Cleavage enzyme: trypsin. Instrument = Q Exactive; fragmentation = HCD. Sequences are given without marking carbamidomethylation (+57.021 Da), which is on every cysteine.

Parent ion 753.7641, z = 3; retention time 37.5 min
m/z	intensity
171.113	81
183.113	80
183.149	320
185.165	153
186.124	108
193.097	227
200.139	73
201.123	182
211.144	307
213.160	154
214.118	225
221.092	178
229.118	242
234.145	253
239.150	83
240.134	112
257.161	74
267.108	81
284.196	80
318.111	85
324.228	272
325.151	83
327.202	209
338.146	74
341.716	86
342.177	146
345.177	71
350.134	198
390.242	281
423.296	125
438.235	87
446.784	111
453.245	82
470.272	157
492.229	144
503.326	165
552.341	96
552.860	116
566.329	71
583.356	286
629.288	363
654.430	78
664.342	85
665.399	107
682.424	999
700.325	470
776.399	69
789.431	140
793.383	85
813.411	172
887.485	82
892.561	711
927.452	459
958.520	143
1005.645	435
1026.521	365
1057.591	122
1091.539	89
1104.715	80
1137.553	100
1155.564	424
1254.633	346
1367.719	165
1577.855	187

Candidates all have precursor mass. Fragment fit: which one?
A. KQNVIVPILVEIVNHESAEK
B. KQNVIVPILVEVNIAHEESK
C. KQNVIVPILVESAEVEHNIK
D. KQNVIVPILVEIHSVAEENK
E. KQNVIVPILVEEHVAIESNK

It's B: KQNVIVPILVEVNIAHEESK. Counting the matched b and y ions gives 19 for A, 24 for B, 18 for C, 19 for D and 18 for E.

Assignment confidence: very strong, 99%
Annotated peaks:
m/z 682.424: b6
m/z 892.561: b8
m/z 700.325: y6
m/z 927.452: y8
m/z 1005.645: b9
m/z 1155.564: y10
m/z 1026.521: y9
m/z 629.288: y5
m/z 1254.633: y11
m/z 183.149: internal PI-CO
m/z 211.144: internal PI
m/z 583.356: b5
m/z 390.242: b7++
m/z 324.228: internal PIL
m/z 234.145: y2
m/z 229.118: internal VE
m/z 214.118: internal NV
m/z 327.202: internal NVI
m/z 1577.855: y14
m/z 201.123: internal VE-CO
m/z 813.411: y7
m/z 1367.719: y12
m/z 503.326: b9++
m/z 470.272: b4
m/z 213.160: internal VI
m/z 185.165: internal VI-CO
m/z 342.177: internal QNV
m/z 492.229: y4
m/z 789.431: y14++
m/z 423.296: internal IVPI
m/z 552.860: b10++
m/z 240.134: b2-NH3
m/z 446.784: b8++
m/z 186.124: internal NV-CO
m/z 665.399: b6-NH3
m/z 1137.553: y10-H2O
m/z 552.341: internal PILVE
m/z 341.716: b6++
m/z 239.150: b2-H2O
m/z 453.245: b4-NH3
m/z 267.108: internal HE
m/z 1104.715: b10
m/z 654.430: a6
m/z 257.161: b2
m/z 338.146: internal AHE
m/z 566.329: b5-NH3
m/z 345.177: y3-H2O